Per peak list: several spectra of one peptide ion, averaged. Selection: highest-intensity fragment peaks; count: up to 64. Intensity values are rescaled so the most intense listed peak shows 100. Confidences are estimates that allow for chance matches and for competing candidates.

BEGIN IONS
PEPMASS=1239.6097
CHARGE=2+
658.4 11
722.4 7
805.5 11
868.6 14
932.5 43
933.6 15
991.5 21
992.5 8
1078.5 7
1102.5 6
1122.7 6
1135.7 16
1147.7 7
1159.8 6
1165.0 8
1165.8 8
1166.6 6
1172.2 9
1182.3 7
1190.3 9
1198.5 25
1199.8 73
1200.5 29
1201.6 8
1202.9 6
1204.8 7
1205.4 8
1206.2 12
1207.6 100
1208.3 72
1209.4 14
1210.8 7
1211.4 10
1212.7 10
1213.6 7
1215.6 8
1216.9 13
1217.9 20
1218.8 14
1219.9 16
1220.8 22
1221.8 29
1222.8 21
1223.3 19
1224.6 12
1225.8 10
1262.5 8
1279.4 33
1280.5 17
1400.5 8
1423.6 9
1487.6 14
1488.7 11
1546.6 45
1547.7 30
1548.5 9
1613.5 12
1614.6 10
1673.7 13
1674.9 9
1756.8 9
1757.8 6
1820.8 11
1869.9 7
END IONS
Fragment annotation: y6 at 722.4, y8 +PL at 932.5, y10 +GL at 1102.5, y11 +P at 1199.8, y13 +SN at 1400.5, y14 +S at 1487.6, y15 +W at 1673.7, y16 +F at 1820.8, b6 at 658.4, b7 +F at 805.5, b8 +W at 991.5, b9 +S at 1078.5, b11 +SN at 1279.4, b14 +PGL at 1546.6, b16 +PL at 1756.8, b17 +L at 1869.9, b11-NH3 at 1262.5, y8 13C at 933.6, b8 13C at 992.5, b11 13C at 1280.5, y14 13C at 1488.7, b14 13C at 1547.7, b16 13C at 1757.8
Sequence: HGSYNVFWSSNPGLPLLTDM[Oxidation]VK [99%]
Mods: oxidation on M20
Share of listed intensity explained: 39%
Cleavages seen: 9 of 21
Taxon: Rattus norvegicus

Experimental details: Sample organism: Rattus norvegicus. Method used for fragmentation: CID. MS2 resolution: low (0.5 m/z tolerance).